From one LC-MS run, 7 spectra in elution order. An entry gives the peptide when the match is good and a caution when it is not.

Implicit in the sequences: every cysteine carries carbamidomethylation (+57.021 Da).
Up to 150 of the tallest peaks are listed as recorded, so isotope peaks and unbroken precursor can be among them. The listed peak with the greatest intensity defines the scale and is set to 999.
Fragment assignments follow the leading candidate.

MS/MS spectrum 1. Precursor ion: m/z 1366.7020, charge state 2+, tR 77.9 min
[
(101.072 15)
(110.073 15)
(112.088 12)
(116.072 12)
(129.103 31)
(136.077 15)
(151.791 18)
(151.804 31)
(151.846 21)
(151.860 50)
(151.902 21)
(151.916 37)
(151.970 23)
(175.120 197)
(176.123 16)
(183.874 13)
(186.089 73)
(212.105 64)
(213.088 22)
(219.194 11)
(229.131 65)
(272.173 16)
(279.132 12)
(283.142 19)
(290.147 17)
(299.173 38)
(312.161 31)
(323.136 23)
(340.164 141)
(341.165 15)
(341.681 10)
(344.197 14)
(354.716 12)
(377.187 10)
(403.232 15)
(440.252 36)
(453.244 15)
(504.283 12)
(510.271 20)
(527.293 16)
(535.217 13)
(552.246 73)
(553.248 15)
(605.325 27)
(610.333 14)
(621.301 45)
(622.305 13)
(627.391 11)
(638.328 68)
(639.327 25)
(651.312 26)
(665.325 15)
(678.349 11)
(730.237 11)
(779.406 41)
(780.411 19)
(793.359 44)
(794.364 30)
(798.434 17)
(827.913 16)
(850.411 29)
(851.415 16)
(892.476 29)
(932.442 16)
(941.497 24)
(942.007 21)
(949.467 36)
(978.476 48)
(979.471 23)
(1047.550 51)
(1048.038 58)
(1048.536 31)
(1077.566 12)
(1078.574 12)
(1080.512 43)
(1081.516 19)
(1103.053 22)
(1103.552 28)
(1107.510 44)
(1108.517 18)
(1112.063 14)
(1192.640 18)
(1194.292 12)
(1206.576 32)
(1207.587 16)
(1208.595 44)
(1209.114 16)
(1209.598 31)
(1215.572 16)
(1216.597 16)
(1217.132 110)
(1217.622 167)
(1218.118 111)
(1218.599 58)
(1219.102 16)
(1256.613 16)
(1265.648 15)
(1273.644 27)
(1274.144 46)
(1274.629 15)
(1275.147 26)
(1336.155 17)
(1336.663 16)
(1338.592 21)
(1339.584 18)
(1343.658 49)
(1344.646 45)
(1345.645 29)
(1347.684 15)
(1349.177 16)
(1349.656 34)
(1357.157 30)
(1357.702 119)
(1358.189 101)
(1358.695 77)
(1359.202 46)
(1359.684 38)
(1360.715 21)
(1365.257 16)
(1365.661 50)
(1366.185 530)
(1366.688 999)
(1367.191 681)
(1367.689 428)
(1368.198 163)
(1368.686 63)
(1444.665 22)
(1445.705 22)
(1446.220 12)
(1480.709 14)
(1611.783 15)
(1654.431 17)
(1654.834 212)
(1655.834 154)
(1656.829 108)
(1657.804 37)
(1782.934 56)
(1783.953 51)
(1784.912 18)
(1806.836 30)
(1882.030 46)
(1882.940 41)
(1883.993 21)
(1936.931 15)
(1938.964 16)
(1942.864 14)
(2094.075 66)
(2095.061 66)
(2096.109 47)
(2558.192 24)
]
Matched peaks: 175.120 is y1 +R | 290.147 is y2 +D | 403.232 is y3 +I | 504.283 is y4 +T | 605.325 is y5 +T | 978.476 is y8 +NMQ | 1107.510 is y9 +E | 1206.576 is y10 +V | 1343.658 is y11 +H | 1444.665 is y12 +T | 779.406 is y13²⁺ +L | 1654.834 is y14 +P | 827.913 is y14²⁺ | 1782.934 is y15 +K | 1882.030 is y16 +V | 941.497 is y16²⁺ | 2094.075 is y18 +PD | 1047.550 is y18²⁺ | 1217.132 is y21²⁺ +PNQ | 1273.644 is y22²⁺ +L | 186.089 is b2 +AN | 299.173 is b3 +L | 510.271 is b5 +PN | 638.328 is b6 +Q | 850.411 is b8 +PD | 949.467 is b9 +V | 1077.566 is b10 +K | 1103.053 is y19-NH3²⁺ | 1208.595 is y21-NH3²⁺ | 621.301 is b6-NH3 | 932.442 is b9-NH3 | 610.333 is a6 | 1357.702 is parent-NH3²⁺ | 212.105 is internal PN | 213.088 is internal PD | 340.164 is internal PNQ | 440.252 is internal PDVK | 552.246 is internal PNQPD | 651.312 is internal PNQPDV | 101.072 is immonium Q | 110.073 is immonium H | 112.088 is immonium R-NH3 | 176.123 is y1 iso1 | 341.165 is internal PNQ iso1 | 553.248 is internal PNQPD iso1 | 622.305 is b6-NH3 iso1 | 639.327 is b6 iso1 | 851.415 is b8 iso1 | 942.007 is y16²⁺ iso1 | 979.471 is y8 iso1 | 1078.574 is b10 iso1 | 1103.552 is y19-NH3²⁺ iso1 | 1108.517 is y9 iso1 | 1207.587 is y10 iso1 | 1274.144 is y22²⁺ iso1 | 1655.834 is y14 iso1 | 1656.829 is y14 iso2 | 2095.061 is y18 iso1
First choice: ANLPNQPDVKPLTHVENMQTTIDR at M+1
Certainty: very high, 99%
Next best: nothing close
Calculated monoisotopic mass: 2730.3759 Da; Backbone bonds with an ion: 18 of 23

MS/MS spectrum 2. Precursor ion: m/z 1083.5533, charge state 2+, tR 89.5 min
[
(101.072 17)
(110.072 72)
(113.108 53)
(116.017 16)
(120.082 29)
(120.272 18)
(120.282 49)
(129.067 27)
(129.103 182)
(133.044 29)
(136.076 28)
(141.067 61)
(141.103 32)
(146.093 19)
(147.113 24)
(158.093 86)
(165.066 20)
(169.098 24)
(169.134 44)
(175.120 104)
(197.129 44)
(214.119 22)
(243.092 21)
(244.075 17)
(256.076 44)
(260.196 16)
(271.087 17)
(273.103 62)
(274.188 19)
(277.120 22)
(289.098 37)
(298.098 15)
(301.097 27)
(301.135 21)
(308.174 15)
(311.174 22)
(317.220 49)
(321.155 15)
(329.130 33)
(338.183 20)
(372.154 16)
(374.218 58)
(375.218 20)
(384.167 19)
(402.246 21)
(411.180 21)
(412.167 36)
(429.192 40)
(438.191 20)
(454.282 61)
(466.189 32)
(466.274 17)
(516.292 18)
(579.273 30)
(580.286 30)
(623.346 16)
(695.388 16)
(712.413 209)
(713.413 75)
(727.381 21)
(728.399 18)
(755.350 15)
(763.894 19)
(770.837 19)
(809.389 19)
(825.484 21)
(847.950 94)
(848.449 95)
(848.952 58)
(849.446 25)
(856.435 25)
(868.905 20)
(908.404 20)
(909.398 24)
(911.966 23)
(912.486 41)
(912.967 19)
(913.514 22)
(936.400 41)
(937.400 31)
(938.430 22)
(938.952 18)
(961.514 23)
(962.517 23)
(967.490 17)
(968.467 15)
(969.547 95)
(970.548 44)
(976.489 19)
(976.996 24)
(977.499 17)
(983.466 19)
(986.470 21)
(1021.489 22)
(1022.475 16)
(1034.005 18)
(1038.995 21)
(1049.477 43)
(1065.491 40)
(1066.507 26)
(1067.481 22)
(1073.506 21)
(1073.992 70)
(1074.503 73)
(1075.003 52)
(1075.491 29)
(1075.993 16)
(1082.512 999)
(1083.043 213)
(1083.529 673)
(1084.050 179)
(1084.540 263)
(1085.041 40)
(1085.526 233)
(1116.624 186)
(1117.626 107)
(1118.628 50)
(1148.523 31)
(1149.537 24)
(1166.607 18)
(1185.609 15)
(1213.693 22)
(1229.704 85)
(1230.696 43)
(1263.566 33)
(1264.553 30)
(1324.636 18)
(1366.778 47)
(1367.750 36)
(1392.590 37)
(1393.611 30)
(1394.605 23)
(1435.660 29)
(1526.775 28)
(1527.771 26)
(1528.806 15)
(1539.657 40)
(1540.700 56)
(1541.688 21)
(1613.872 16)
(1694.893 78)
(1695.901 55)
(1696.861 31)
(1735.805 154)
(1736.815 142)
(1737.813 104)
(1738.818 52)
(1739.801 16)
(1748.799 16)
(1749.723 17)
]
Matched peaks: 175.120 is y1 +R | 274.188 is y2 +V | 402.246 is y3 +Q | 516.292 is y4 +N | 712.413 is y6 +PV | 825.484 is y7 +I | 969.547 is y9 +GS | 1116.624 is y10 +F | 1229.704 is y11 +I | 1366.778 is y12 +H | 1526.775 is y13 +C | 763.894 is y13²⁺ | 1694.893 is y15 +PA | 847.950 is y15²⁺ | 911.966 is y17²⁺ +GA | 976.489 is y18²⁺ +E | 214.119 is b2 +VN | 936.400 is b9 | 1049.477 is b10 +I | 158.093 is y1-NH3 | 695.388 is y6-NH3 | 967.490 is y18-H2O²⁺ | 1435.660 is b14-H2O | 908.404 is a9 | 1021.489 is a10 | 311.174 is internal PVN | 329.130 is internal PAC | 372.154 is internal NEGA | 411.180 is internal CHI | 466.189 is internal PACH | 579.273 is internal PACHI | 101.072 is immonium Q | 110.072 is immonium H | 120.082 is immonium F | 133.044 is immonium C(cam) | 713.413 is y6 iso1 | 848.449 is y15²⁺ iso1 | 848.952 is y15²⁺ iso2 | 849.446 is y15²⁺ iso3 | 937.400 is b9 iso1 | 970.548 is y9 iso1 | 976.996 is y18²⁺ iso1 | 977.499 is y18²⁺ iso2 | 1117.626 is y10 iso1 | 1118.628 is y10 iso2 | 1527.771 is y13 iso1 | 1695.901 is y15 iso1
First choice: VNEGAPACHIFGSIPVNQVR at M+1
Certainty: very high, 99%
Next best: nothing close
Calculated monoisotopic mass: 2164.0848 Da; Backbone bonds with an ion: 14 of 19

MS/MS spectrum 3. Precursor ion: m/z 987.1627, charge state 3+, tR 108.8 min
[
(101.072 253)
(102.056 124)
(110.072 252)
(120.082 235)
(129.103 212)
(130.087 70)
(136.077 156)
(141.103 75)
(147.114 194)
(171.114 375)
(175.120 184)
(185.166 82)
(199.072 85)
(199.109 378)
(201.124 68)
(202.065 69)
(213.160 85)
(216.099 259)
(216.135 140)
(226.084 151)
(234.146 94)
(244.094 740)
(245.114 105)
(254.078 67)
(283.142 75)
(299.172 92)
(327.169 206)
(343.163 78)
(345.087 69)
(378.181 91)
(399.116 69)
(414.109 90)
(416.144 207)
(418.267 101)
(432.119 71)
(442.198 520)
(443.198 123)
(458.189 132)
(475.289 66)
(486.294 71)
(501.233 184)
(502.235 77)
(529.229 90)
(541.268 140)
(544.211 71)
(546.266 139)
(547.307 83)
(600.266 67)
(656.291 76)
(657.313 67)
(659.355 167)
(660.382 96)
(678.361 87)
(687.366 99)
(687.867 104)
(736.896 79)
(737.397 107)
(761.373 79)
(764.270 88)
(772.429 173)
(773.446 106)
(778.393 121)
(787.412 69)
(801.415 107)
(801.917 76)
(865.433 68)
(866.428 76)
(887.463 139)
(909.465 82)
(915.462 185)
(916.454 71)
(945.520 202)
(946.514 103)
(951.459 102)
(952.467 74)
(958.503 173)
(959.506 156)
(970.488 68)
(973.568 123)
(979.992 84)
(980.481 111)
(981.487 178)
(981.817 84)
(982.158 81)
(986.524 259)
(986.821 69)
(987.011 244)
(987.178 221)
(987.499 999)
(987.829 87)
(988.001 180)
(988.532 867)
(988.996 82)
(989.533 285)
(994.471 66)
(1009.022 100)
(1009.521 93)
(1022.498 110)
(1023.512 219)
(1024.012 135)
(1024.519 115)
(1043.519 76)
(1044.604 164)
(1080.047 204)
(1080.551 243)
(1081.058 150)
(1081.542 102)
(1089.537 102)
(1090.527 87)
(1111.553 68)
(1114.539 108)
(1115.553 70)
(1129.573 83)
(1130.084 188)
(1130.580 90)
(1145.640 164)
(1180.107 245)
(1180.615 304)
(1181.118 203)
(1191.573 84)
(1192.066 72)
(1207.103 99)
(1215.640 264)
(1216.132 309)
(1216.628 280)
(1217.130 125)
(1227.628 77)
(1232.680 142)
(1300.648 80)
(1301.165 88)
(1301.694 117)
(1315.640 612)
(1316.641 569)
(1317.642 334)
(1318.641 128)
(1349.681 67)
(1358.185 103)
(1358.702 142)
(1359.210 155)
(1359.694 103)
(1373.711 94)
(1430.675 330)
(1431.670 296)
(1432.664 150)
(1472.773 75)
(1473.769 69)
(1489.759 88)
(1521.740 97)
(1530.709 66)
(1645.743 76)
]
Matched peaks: 147.114 is y1 +K | 234.146 is y2 +S | 475.289 is y4 +QL | 778.393 is y7 +SSE | 915.462 is y8 +H | 1043.519 is y9 +Q | 1114.539 is y10 +A | 1227.628 is y11 +L | 678.361 is y12²⁺ +Q | 979.992 is y17²⁺ | 1023.512 is y18²⁺ +S | 1080.047 is y19²⁺ +L | 1129.573 is y20²⁺ +V | 1180.107 is y21²⁺ +T | 1215.640 is y22²⁺ +A | 1358.185 is y25²⁺ +DGL | 244.094 is b2 +NE | 416.144 is b4 +DG | 529.229 is b5 +L | 600.266 is b6 +A | 866.428 is b16²⁺ | 958.503 is b18²⁺ +LA | 1022.498 is b19²⁺ +Q | 129.103 is y1-H2O | 130.087 is y1-NH3 | 216.135 is y2-H2O | 761.373 is y7-NH3 | 1207.103 is y22-NH3²⁺ | 1349.681 is y25-NH3²⁺ | 226.084 is b2-H2O | 399.116 is b4-NH3 | 216.099 is a2 | 501.233 is a5 | 101.072 is immonium Q | 102.056 is immonium E | 110.072 is immonium H | 502.235 is a5 iso1 | 1024.012 is y18²⁺ iso1 | 1024.519 is y18²⁺ iso2 | 1080.551 is y19²⁺ iso1 | 1081.058 is y19²⁺ iso2 | 1130.084 is y20²⁺ iso1 | 1130.580 is y20²⁺ iso2 | 1180.615 is y21²⁺ iso1 | 1181.118 is y21²⁺ iso2 | 1216.132 is y22²⁺ iso1 | 1216.628 is y22²⁺ iso2 | 1217.130 is y22²⁺ iso3
First choice: NEDGLATVLSHELSHQLAQHSSEQLSK at M+1
Certainty: very high, 99%
Next best: nothing close
Calculated monoisotopic mass: 2957.4479 Da; Backbone bonds with an ion: 17 of 26

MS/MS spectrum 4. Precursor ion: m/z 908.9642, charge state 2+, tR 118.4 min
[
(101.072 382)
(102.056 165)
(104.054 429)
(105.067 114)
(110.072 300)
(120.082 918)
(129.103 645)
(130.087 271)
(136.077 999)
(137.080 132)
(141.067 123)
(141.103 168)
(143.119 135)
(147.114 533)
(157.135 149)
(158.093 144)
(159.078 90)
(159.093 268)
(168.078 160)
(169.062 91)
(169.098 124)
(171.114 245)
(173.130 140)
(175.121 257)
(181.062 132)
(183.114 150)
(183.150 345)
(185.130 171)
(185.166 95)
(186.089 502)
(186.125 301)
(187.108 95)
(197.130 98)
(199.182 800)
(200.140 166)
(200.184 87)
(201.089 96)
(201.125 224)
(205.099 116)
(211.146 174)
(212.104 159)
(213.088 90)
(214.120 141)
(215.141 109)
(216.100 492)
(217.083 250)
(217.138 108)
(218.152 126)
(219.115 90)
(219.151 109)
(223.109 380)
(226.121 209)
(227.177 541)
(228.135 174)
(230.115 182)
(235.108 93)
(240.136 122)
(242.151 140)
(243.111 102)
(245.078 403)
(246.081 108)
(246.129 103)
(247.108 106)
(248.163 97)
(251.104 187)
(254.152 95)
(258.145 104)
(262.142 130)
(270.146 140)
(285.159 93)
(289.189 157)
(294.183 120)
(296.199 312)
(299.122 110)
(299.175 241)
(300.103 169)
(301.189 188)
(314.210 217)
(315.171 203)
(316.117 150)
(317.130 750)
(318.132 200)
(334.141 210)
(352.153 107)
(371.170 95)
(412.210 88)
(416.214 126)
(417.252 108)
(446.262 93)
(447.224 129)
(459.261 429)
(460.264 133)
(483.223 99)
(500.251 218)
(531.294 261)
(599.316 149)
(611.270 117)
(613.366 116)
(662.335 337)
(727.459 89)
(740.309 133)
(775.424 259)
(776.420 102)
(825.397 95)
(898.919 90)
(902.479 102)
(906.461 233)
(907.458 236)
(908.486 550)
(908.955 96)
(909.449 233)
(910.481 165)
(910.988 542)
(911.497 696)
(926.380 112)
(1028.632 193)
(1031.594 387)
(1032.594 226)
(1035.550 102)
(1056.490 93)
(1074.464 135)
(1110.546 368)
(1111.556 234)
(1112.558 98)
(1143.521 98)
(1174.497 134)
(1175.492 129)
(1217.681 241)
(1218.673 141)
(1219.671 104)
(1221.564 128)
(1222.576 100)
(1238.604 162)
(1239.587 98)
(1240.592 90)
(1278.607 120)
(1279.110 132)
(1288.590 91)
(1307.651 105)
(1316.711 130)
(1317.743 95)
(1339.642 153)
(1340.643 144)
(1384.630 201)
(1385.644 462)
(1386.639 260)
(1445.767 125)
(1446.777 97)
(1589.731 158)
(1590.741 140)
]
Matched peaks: 147.114 is y1 +K | 218.152 is y2 +A | 289.189 is y3 +A | 417.252 is y4 +Q | 531.294 is y5 +N | 662.335 is y6 +M | 775.424 is y7 +L | 906.461 is y8 +M | 1110.546 is y10 +GF | 1238.604 is y11 +Q | 227.177 is b2 +II | 314.210 is b3 +S | 129.103 is y1-H2O | 130.087 is y1-NH3 | 200.140 is y2-H2O | 201.125 is y2-NH3 | 296.199 is b3-H2O | 459.261 is b4-H2O | 199.182 is a2 | 334.141 is internal SYT-H2O | 352.153 is internal SYT | 101.072 is immonium Q | 104.054 is immonium M | 120.082 is immonium F | 136.077 is immonium Y | 137.080 is immonium Y iso1 | 200.184 is a2 iso1 | 460.264 is b4-H2O iso1 | 907.458 is y8 iso1 | 1111.556 is y10 iso1 | 1112.558 is y10 iso2
First choice: IISYTQGFMLMNQAAK at M+1
Certainty: very high, 99%
Next best: nothing close
Calculated monoisotopic mass: 1814.9059 Da; Backbone bonds with an ion: 12 of 15

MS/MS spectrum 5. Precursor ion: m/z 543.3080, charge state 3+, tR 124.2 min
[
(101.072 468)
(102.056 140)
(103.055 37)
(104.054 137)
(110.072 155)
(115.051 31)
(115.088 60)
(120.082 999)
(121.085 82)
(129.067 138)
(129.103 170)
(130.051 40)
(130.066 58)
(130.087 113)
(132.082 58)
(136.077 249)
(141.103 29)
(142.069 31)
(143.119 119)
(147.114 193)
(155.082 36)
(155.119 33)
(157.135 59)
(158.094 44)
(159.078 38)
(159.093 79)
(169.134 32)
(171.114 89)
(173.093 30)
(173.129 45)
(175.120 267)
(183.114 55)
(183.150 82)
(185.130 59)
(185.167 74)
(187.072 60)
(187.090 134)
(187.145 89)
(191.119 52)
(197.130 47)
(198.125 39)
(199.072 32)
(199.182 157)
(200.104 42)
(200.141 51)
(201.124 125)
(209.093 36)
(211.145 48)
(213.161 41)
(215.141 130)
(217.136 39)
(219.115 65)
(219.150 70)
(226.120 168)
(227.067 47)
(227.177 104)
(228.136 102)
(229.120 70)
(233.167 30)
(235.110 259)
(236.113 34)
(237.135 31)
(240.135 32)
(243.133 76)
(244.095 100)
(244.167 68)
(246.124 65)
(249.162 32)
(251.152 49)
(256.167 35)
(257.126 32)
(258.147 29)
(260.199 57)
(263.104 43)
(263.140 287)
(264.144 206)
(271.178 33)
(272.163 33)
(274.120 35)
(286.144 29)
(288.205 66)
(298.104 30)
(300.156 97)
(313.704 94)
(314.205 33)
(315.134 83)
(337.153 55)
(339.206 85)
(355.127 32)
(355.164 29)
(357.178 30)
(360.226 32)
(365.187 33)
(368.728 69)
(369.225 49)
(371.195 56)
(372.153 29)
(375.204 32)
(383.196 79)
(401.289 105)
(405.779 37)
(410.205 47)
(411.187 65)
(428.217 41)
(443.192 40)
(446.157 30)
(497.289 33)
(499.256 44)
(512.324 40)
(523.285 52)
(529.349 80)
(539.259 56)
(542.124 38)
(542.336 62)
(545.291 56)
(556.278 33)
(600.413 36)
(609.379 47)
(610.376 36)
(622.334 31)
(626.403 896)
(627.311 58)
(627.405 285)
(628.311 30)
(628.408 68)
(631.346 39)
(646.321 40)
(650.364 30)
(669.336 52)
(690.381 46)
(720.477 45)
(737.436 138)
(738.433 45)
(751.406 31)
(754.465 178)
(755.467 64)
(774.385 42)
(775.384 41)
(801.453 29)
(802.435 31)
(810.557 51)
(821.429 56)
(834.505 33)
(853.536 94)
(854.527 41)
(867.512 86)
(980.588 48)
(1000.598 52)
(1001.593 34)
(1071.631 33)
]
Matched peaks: 175.120 is y1 +R | 288.205 is y2 +L | 401.289 is y3 +L | 529.349 is y4 +Q | 626.403 is y5 +P | 313.704 is y5²⁺ | 754.465 is y6 +Q | 853.536 is y7 +V | 1000.598 is y8 +F | 1071.631 is y9 +A | 129.067 is b2 +GA | 257.126 is b3 +Q | 372.153 is b4 +D | 443.192 is b5 +A | 556.278 is b6 +L | 627.311 is b7 +A | 774.385 is b8 +F | 158.094 is y1-NH3 | 271.178 is y2-NH3 | 512.324 is y4-NH3 | 609.379 is y5-NH3 | 737.436 is y6-NH3 | 369.225 is y6-NH3²⁺ | 355.127 is b4-NH3 | 101.072 is a2 | 256.167 is internal ALA | 300.156 is internal DAL | 315.134 is internal AQD | 339.206 is internal PQL | 371.195 is internal DALA | 375.204 is internal FVQ | 428.217 is internal QDAL | 120.082 is immonium F | 121.085 is immonium F iso1 | 314.205 is y5²⁺ iso1 | 610.376 is y5-NH3 iso1 | 627.405 is y5 iso1 | 628.311 is b7 iso1 | 628.408 is y5 iso2 | 738.433 is y6-NH3 iso1 | 755.467 is y6 iso1 | 775.384 is b8 iso1 | 1001.593 is y8 iso1
First choice: GAQDALAFVQPQLLR at M+1
Certainty: very high, 99%
Next best: nothing close
Calculated monoisotopic mass: 1625.8889 Da; Backbone bonds with an ion: 13 of 14

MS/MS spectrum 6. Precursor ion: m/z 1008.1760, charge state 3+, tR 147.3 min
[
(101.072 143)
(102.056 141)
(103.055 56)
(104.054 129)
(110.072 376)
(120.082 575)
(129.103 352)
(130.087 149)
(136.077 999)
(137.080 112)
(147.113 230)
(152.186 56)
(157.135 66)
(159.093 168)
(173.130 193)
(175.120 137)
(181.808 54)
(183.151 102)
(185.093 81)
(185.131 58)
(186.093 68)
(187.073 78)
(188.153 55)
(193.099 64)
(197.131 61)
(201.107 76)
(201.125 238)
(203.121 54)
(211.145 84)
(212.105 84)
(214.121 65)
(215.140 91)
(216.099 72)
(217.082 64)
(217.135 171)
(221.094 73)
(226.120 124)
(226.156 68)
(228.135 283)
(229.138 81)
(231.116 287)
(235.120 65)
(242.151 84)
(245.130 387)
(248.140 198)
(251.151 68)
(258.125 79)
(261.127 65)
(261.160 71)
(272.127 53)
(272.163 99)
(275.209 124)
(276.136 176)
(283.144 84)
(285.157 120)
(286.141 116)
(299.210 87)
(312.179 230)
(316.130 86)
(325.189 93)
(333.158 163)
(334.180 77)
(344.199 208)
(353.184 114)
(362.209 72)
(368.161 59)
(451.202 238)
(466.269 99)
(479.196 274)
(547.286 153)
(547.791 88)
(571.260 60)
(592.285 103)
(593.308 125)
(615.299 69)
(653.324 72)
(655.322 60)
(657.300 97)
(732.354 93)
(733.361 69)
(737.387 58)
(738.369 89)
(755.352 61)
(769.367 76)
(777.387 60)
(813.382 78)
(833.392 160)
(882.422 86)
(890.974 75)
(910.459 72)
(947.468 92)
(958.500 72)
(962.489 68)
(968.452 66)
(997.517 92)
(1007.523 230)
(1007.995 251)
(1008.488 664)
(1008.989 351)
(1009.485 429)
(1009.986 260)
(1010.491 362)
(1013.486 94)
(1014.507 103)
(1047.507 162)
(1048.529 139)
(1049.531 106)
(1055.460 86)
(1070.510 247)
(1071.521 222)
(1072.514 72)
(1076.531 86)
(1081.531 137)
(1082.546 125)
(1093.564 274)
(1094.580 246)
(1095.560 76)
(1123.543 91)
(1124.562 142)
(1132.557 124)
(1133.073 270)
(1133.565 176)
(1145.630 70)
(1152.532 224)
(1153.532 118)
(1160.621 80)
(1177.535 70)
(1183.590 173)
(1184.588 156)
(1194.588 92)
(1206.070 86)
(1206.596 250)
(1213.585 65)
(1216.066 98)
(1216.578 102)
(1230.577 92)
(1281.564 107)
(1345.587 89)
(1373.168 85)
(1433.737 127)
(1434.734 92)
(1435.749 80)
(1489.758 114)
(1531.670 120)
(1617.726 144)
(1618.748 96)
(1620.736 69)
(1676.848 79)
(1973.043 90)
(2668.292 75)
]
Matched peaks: 147.113 is y1 +K | 275.209 is y2 +K | 1013.486 is y8 | 1070.510 is y9 +G | 1183.590 is y10 +I | 1433.737 is y12 +HL | 1132.557 is y19²⁺ | 276.136 is b2 +QF | 333.158 is b3 +G | 1373.168 is b23²⁺ | 129.103 is y1-H2O | 130.087 is y1-NH3 | 1123.543 is y19-H2O²⁺ | 258.125 is b2-H2O | 316.130 is b3-NH3 | 479.196 is b4-NH3 | 592.285 is b5-NH3 | 738.369 is b6-H2O | 101.072 is a1 | 248.140 is a2 | 368.161 is internal FGY | 102.056 is immonium E | 110.072 is immonium H | 120.082 is immonium F | 136.077 is immonium Y | 137.080 is immonium Y iso1 | 1071.521 is y9 iso1 | 1184.588 is y10 iso1 | 1434.734 is y12 iso1 | 1435.749 is y12 iso2
First choice: QFGYLFPNTEFEIHLIGPEAYYDKK at M+3
Certainty: low, 45%
Next best: QFGYLFPN[+0.9840]TEFEIHLIGPEAYYDKK at M+2 [low, 45%]

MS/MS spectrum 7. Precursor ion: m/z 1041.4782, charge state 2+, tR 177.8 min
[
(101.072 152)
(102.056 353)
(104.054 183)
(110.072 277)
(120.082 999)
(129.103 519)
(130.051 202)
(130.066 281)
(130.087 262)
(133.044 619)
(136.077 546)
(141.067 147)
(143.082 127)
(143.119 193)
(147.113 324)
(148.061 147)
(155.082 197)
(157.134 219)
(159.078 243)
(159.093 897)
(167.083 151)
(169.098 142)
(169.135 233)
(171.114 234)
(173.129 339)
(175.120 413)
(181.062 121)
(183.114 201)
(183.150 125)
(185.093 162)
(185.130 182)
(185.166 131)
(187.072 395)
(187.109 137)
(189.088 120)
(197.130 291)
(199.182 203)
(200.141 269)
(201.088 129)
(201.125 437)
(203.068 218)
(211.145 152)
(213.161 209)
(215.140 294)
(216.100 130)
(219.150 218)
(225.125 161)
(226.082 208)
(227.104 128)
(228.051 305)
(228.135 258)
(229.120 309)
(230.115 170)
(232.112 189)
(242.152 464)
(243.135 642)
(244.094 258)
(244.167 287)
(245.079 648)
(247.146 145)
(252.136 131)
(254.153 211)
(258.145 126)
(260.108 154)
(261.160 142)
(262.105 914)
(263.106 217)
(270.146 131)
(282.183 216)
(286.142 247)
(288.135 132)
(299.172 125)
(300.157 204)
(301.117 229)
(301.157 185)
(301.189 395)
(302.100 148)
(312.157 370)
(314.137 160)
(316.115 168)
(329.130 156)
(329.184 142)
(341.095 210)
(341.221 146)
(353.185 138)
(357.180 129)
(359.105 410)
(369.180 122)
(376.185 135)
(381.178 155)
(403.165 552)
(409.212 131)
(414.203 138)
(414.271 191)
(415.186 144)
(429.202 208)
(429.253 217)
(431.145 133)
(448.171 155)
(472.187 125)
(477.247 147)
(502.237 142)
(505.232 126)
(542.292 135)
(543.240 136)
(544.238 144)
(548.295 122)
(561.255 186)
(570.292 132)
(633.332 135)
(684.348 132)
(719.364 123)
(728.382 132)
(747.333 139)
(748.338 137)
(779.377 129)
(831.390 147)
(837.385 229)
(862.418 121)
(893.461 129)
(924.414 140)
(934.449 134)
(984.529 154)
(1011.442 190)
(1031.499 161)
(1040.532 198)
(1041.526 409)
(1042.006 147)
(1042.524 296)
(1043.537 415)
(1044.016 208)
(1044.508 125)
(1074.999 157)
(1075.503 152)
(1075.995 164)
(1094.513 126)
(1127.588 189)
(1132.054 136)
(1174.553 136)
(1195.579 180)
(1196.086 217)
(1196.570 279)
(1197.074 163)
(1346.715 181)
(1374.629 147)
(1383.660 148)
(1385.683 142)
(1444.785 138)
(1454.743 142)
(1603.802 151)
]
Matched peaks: 148.061 is y1 +E | 262.105 is y2 +N | 448.171 is y4 +GE | 561.255 is y5 +L | 747.333 is y6 +W | 243.135 is b2 +LE | 403.165 is b3 +C | 502.237 is b4 +V | 831.390 is b7 +SIE | 130.051 is y1-H2O | 244.094 is y2-H2O | 245.079 is y2-NH3 | 431.145 is y4-NH3 | 543.240 is y5-H2O | 225.125 is b2-H2O | 684.348 is b6-H2O | 215.140 is a2 | 300.157 is internal LGE | 301.117 is internal GEN | 414.203 is internal LGEN | 505.232 is internal IEDF | 102.056 is immonium E | 120.082 is immonium F | 133.044 is immonium C(cam) | 159.093 is immonium W | 263.106 is y2 iso1
First choice: LECVSIEDFIEWLGENE
Certainty: very high, 99%
Next best: nothing close
Calculated monoisotopic mass: 2080.9299 Da; Backbone bonds with an ion: 9 of 16

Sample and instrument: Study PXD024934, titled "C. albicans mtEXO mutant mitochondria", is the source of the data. Derived from Candida albicans. Conditions of this sample: material: isolated mitochondria; extract: FASP trypsin digest. The proteins underwent trypsin digestion. How were the spectra acquired? On LTQ Orbitrap Elite, using HCD.